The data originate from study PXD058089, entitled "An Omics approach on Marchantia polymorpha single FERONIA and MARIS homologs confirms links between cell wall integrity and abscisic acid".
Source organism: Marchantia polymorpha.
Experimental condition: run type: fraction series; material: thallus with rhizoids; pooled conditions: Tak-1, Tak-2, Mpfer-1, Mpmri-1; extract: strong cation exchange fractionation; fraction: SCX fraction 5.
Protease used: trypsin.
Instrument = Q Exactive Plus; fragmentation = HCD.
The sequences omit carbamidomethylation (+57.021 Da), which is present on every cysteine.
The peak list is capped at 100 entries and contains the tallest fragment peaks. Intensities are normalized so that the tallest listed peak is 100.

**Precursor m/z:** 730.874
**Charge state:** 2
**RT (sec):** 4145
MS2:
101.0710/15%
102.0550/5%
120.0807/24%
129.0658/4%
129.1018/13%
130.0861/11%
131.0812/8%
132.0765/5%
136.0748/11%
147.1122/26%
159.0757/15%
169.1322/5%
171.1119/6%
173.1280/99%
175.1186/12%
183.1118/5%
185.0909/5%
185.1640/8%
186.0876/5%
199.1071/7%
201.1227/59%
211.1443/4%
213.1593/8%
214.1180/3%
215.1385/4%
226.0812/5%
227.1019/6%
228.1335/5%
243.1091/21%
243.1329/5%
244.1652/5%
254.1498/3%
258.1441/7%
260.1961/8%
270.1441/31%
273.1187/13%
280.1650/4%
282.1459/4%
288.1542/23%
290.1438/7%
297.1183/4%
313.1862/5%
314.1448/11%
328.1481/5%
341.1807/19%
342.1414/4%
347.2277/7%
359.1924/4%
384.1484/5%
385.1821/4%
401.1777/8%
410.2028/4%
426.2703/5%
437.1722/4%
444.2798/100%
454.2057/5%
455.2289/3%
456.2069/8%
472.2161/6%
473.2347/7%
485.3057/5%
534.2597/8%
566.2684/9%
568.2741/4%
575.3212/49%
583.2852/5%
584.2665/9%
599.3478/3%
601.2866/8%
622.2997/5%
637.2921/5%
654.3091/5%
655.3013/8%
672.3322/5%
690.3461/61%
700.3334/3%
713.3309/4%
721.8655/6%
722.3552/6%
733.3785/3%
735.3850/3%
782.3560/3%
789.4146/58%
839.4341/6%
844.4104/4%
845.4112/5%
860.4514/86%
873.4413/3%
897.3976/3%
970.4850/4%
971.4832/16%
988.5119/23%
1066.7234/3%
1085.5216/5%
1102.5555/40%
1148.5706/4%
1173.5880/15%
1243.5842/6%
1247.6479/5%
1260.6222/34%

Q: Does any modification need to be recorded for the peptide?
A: No, nothing to report.

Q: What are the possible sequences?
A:
1. SLSANQAVDMPSLK, 99%

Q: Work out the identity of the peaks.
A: 101.0710: Imm-Q, 129.1018: y1-H2O, 130.0861: y1-NH3, 131.0812: int SA-CO, 147.1122: y1, 159.0757: int SA, 171.1119: int AV, 173.1280: a2, 183.1118: b2-H2O, 185.0909: int PS, 186.0876: int AN, 201.1227: b2, 243.1091: int NQ, 260.1961: y2, 270.1441: b3-H2O, 273.1187: int SAN, 288.1542: b3, 314.1448: int ANQ, 341.1807: b4-H2O, 347.2277: y3, 359.1924: b4, 385.1821: int ANQA, 401.1777: int SANQ, 426.2703: y4-H2O, 444.2798: y4, 456.2069: b5-NH3, 473.2347: b5, 575.3212: y5, 583.2852: b6-H2O, 584.2665: b6-NH3, 601.2866: b6, 622.2997: y12-NH3^2+, 655.3013: b7-NH3, 672.3322: b7, 690.3461: y6, 721.8655: precursor-H2O^2+, 722.3552: precursor-NH3^2+, 789.4146: y7, 860.4514: y8, 971.4832: y9-NH3, 988.5119: y9, 1085.5216: y10-NH3, 1102.5555: y10, 1173.5880: y11, 1243.5842: y12-NH3, 1260.6222: y12